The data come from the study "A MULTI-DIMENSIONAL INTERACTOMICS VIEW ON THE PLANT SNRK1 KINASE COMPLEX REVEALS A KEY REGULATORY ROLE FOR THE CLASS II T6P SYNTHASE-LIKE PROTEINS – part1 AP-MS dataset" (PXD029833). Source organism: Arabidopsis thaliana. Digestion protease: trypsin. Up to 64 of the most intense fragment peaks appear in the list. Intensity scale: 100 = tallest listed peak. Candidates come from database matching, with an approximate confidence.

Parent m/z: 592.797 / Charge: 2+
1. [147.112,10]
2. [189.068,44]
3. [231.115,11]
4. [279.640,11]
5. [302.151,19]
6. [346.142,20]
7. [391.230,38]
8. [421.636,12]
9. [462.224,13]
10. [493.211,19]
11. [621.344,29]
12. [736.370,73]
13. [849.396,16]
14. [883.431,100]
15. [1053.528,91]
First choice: MGLFDMVMIK - confident
Modifications: none; Molecular formula: C53H89N11O13S3; Bond coverage: 7 of 9; Precursor neutral mass: 1183.579 Da
Assigned peaks: y1 147.11, b2 189.07, int MV 231.12, b3 302.15, int DMV 346.14, y3 391.23, int FDMV 493.21, y5 621.34, y6 736.37, y7 883.43, y9 1053.53